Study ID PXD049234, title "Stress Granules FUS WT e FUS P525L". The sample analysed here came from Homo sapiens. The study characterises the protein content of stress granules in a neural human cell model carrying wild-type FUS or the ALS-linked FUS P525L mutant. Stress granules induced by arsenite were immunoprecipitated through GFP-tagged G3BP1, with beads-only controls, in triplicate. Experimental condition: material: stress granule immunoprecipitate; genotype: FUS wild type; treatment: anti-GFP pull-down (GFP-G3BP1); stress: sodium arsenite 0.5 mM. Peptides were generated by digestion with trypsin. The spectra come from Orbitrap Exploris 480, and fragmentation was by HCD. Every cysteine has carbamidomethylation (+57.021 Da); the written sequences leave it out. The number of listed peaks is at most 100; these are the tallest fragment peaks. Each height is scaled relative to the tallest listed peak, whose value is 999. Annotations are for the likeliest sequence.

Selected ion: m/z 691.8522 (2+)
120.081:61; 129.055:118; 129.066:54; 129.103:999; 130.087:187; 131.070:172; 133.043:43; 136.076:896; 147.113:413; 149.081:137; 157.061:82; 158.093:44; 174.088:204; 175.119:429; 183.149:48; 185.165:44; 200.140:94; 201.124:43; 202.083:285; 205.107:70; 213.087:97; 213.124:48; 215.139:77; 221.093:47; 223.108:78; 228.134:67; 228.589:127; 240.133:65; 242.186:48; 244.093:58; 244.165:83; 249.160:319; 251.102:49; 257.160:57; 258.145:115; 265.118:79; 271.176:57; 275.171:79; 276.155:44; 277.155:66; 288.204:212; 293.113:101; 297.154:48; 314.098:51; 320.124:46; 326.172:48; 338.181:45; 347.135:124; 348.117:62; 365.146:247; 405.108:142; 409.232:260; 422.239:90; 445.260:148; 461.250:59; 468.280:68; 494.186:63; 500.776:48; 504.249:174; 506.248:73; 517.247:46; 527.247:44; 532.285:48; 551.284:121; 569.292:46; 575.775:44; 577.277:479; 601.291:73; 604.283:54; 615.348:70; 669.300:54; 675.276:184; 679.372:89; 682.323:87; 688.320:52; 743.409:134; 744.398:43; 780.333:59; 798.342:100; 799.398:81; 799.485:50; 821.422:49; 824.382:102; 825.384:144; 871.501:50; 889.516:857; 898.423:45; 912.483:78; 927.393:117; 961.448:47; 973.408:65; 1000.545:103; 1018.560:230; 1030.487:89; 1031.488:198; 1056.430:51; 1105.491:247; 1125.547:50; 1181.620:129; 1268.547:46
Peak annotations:
  120.081 immonium F
  129.103 y1-H2O
  130.087 y1-NH3
  136.076 immonium Y
  147.113 y1
  174.088 a2
  202.083 b2
  257.160 y2-H2O
  258.145 y2-NH3
  275.171 y2
  347.135 b3-H2O
  348.117 b3-NH3
  365.146 b3
  422.239 y3
  445.260 y7++
  468.280 internal-EPIK
  494.186 b4
  500.776 y8-H2O++
  551.284 y4
  615.348 internal-PIKEF
  679.372 y5
  743.409 internal-PIKEFQ
  871.501 y7-H2O
  889.516 y7
  961.448 b8
  1000.545 y8-H2O
  1018.560 y8
  1181.620 y9
Best match: NSYEPIKEFQK
Estimated probability: 0.99
Modified residues: none; Formula: C63H95N15O20; Theoretical neutral mass: 1381.6878 Da; Precursor error: +1.5 ppm; Intensity explained: 47%; Backbone bonds with an ion: 8 of 10; Protein match: Centrosome-associated protein 350 (CEP350, Q5VT06); Protein positions: 1023-1033; Protein's organism: Homo sapiens; Order taken from the database: N1-S2, P5-I6